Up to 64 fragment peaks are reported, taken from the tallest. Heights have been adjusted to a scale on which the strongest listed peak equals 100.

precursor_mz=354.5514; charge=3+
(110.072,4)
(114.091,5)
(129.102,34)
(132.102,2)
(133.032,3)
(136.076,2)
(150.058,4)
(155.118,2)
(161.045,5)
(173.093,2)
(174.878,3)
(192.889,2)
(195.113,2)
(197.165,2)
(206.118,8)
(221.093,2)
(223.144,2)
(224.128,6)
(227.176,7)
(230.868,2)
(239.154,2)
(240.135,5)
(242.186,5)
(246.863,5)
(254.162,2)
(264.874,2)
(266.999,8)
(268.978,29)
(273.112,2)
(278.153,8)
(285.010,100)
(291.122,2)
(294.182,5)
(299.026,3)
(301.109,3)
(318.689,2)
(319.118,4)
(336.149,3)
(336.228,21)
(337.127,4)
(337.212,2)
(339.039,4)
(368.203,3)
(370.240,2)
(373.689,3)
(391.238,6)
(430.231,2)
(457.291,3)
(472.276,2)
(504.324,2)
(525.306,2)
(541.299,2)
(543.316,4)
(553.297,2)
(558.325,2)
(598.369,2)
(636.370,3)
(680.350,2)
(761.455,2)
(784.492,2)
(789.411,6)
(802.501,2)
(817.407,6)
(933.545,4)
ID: KATEKILKM, probability 0.90
Chemical formula: C47H88N12O13S
Calculated monoisotopic mass: 1060.6315 Da
Explained intensity: 9%
Bonds covered: 7 of 8
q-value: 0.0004
From protein: GTPase IMAP family member 4 (GIMAP4, Q9NUV9)
Location: 132-140
Species: Homo sapiens
What each peak is: 150.058 is y1, 278.153 is y2, 391.238 is y3, 504.324 is y4, 761.455 is y6, 933.545 is y8, 430.231 is b4, 558.325 is b5, 784.492 is b7, 541.299 is b5-NH3

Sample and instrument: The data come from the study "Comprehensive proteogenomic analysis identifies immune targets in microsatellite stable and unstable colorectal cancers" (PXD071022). Sample origin: Homo sapiens. Sample details: material: primary tumor tissue (colon); clinical group: mucinous adenocarcinoma; extract: HLA class I peptides (W6/32 immunoprecipitation). There was no protease digestion in this experiment. The instrument in this experiment was Orbitrap Ascend.